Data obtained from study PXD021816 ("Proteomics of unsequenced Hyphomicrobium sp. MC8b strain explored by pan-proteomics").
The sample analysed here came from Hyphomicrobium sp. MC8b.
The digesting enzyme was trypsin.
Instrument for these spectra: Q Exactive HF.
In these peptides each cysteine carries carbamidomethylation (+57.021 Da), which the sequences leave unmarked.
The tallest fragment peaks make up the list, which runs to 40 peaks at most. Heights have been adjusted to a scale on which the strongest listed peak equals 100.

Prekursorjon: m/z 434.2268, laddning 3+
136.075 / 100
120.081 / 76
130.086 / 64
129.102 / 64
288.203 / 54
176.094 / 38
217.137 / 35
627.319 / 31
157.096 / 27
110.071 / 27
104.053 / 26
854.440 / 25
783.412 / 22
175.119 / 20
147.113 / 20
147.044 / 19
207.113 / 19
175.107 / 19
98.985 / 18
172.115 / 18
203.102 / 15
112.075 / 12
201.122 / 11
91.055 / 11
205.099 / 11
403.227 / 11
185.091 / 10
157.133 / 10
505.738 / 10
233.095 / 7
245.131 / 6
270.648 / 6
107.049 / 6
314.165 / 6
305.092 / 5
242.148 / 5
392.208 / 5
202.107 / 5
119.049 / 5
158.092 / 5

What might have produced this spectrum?
1. TTMLAGVSHDLR (confident)

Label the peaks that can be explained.
175.12  y1
288.20  y2
403.23  y3
270.65  y4^2+
627.32  y5
314.17  y5^2+
783.41  y7
392.21  y7^2+
854.44  y8
203.10  b2
158.09  y1-NH3
185.09  b2-H2O
175.11  a2
242.15  internal-LAG
104.05  immonium M
110.07  immonium H

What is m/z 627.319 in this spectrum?
m/z 627.319 is assigned as y5, that is, the last 5 residues (SHDLR), charge 1+.

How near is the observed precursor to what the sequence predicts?
The m/z calculates to 434.2274, so the error is -1.5 ppm.

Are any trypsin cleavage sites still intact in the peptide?
No site was missed.

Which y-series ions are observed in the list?
y1, y2, y3, y4, y5, y7 and y8.